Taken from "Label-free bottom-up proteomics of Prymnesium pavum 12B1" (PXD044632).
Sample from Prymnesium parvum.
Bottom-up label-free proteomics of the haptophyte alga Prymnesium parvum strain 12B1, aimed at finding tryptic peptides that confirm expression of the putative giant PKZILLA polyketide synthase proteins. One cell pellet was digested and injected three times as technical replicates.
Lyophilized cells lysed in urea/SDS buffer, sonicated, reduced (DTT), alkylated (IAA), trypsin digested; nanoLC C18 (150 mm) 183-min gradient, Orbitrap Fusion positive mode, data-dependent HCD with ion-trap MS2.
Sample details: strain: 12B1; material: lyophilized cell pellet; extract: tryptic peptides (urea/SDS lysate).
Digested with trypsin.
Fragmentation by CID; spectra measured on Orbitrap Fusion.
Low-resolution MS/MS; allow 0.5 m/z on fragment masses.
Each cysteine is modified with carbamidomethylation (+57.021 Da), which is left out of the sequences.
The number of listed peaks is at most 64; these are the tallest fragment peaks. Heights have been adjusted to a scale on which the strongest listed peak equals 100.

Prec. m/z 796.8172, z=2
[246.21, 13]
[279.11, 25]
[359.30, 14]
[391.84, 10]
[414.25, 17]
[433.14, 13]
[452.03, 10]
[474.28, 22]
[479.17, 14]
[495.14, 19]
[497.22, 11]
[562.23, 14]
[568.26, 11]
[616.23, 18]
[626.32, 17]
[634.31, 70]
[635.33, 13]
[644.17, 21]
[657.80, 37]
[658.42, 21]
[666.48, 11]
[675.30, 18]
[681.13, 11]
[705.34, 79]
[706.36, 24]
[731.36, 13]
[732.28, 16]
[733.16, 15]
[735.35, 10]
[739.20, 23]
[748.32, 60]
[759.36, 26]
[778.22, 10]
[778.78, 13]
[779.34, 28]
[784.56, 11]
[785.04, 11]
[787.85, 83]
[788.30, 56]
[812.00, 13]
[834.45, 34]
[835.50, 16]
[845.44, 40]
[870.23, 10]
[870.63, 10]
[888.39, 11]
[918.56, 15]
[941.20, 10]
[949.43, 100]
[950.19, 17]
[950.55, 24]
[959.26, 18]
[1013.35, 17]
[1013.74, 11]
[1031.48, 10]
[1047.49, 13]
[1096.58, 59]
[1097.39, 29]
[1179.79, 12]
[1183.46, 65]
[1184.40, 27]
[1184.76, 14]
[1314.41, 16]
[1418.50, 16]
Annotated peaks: 949.43 = y8+, 787.85 = precursor-H2O++, 705.34 = y6+, 634.31 = y5+, 1183.46 = y10+, 1096.58 = y9+, 657.80 = y11++, 834.45 = y7+, 1097.39 = y9+ isotope, 1184.40 = y10+ isotope, 759.36 = b6+, 279.11 = b2+, 706.36 = y6+ isotope, 474.28 = y4+, 644.17 = b5+, 959.26 = b8+, 616.23 = a5+ or y5-H2O+, 626.32 = b5-H2O+, 835.50 = y7+ isotope, 1314.41 = y11+, 1418.50 = b12+, 359.30 = y3+, 479.17 = b4-H2O+, 246.21 = y2+, 635.33 = y5+ isotope, 497.22 = b4+, 888.39 = b7+, 870.23 = b7-H2O+, 941.20 = b8-H2O+
Possible peptides:
1. YDMSFDEACDLAR, 0.99
Calculated monoisotopic mass: 1591.6283 Da
Mass error: -5.3 ppm
Explained intensity: 59%
Backbone bonds with an ion: 11 of 12
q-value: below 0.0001
Residues the ladder does not order: Y1-D2